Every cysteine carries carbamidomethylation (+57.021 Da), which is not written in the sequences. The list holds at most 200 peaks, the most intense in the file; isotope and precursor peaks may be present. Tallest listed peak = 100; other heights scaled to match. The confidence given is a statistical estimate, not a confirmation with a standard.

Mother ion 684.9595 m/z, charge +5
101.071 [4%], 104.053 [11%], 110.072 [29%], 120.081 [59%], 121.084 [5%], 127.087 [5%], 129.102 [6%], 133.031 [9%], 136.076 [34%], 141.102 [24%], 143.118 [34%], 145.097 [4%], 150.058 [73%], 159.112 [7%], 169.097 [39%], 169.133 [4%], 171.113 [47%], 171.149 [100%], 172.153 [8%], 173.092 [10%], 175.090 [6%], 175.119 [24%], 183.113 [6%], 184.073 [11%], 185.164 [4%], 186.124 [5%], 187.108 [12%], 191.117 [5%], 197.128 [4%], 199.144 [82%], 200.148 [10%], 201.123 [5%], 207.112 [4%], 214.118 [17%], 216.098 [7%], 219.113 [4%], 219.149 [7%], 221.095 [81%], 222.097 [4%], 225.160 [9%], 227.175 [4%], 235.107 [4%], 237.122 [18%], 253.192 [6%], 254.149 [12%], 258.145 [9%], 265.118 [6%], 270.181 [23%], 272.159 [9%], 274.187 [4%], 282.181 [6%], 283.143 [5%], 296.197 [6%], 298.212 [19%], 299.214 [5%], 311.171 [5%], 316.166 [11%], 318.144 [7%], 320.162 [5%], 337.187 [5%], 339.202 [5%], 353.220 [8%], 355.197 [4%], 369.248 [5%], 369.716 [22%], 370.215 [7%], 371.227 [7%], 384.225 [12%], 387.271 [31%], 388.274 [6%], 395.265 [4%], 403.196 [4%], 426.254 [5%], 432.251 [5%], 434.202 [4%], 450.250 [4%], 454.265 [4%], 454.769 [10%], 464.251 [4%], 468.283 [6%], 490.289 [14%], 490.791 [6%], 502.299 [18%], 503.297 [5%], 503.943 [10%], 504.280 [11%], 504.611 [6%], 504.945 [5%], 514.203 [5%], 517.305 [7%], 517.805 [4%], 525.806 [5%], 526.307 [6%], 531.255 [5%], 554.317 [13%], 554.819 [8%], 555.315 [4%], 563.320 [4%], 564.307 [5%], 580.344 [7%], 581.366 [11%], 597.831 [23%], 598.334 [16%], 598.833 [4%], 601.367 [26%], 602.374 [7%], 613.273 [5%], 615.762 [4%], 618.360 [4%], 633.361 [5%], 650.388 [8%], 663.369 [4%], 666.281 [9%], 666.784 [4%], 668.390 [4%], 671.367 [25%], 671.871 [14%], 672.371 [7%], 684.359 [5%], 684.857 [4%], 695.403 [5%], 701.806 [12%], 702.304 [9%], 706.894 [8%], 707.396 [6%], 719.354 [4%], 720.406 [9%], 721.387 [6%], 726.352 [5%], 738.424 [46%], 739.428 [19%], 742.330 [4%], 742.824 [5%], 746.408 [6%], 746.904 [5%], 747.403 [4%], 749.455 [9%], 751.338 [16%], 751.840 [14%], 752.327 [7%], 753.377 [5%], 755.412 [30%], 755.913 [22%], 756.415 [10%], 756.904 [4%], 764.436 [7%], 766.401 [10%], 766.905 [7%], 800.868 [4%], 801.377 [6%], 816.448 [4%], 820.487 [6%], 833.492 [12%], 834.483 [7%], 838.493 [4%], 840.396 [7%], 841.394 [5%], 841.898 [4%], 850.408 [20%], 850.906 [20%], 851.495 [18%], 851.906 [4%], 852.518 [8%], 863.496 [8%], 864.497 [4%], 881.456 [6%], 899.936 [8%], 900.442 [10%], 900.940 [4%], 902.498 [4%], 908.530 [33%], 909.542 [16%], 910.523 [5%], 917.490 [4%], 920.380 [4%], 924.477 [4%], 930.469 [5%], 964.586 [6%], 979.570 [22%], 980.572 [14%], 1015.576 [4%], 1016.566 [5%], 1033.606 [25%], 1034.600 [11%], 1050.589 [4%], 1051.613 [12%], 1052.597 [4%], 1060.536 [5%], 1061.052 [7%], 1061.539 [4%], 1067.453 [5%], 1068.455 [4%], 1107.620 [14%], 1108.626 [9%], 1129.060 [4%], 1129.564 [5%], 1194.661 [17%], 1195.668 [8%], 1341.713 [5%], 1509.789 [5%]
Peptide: VVVATYFGDIVHNFDVLPAFSGAAGLHVDLVR with a sodium ion in place of a proton (+21.982 Da) (unlocalised)
ID confidence: 90%
From protein: 5-methyltetrahydropteroyltriglutamate--homocysteine S-methyltransferase (met-8, Q1K5P6)
Protein positions: 242-273
Taxon: Neurospora crassa
Precursor neutral mass: 3419.761 Da
What each peak is: 110.072 = immonium H; 120.081 = immonium F; 121.084 = immonium F isotope; 136.076 = immonium Y; 141.102 = internal-PA-CO; 143.118 = internal-VA-CO; 145.097 = internal-AT-CO; 169.097 = internal-PA; 171.113 = internal-VA; 171.149 = a2; 172.153 = a2 isotope; 173.092 = internal-AT; 175.119 = y1; 191.117 = internal-AF-CO; 199.144 = b2; 200.148 = b2 isotope; 207.112 = internal-FS-CO; 216.098 = internal-SGA; 219.113 = internal-AF; 235.107 = internal-FS; 237.122 = internal-TY-CO; 254.149 = internal-VAT-H2O; 265.118 = internal-TY; 270.181 = internal-VVA; 272.159 = internal-VAT; 274.187 = y2; 282.181 = internal-LPA; 298.212 = b3; 299.214 = b3 isotope; 316.166 = internal-PAF; 369.248 = b4; 369.716 = y6^2+; 370.215 = y6^2+ isotope; 371.227 = internal-VVAT; 387.271 = y3; 388.274 = y3 isotope; 403.196 = internal-PAFS; 426.254 = y7^2+; 454.769 = y8^2+; 490.289 = y9^2+; 490.791 = y9^2+ isotope; 502.299 = y4; 503.943 = y15^3+; 504.280 = y15^3+ isotope; 504.611 = y15^3+ 2nd isotope; 504.945 = y15^3+ 3rd isotope; 525.806 = y10^2+; 526.307 = y10^2+ isotope; 531.255 = internal-PAFSGA; 554.317 = y11^2+; 554.819 = y11^2+ isotope; 597.831 = y12^2+; 598.334 = y12^2+ isotope; 598.833 = y12^2+ 2nd isotope; 601.367 = y5; 602.374 = y5 isotope; 633.361 = b6; 671.367 = y13^2+; 671.871 = y13^2+ isotope; 672.371 = y13^2+ 2nd isotope; 738.424 = y6; 739.428 = y6 isotope; 746.408 = y15-H2O^2+; 746.904 = y15-H2O^2+ isotope; 747.403 = y15-H2O^2+ 2nd isotope; 755.412 = y15^2+; 755.913 = y15^2+ isotope; 756.415 = y15^2+ 2nd isotope; 833.492 = y7-H2O; 834.483 = y7-NH3; 850.408 = b15^2+; 850.906 = b15^2+ isotope; 899.936 = b16^2+; 900.442 = b16^2+ isotope; 900.940 = b16^2+ 2nd isotope; 908.530 = y8; 979.570 = y9; 980.572 = y9 isotope; 1107.620 = y11; 1108.626 = y11 isotope; 1194.661 = y12; 1195.668 = y12 isotope

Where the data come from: In terms of species, the sample is from Neurospora crassa. Conditions of this sample: strain: FGSC 2489; genotype: wild type; medium: Vogel's salts, pre-grown on 2% sucrose; treatment: glucomannodextrins; dose: 2 mM; time: 2 minute. Protease for the digest: trypsin. Spectra were acquired on Q Exactive.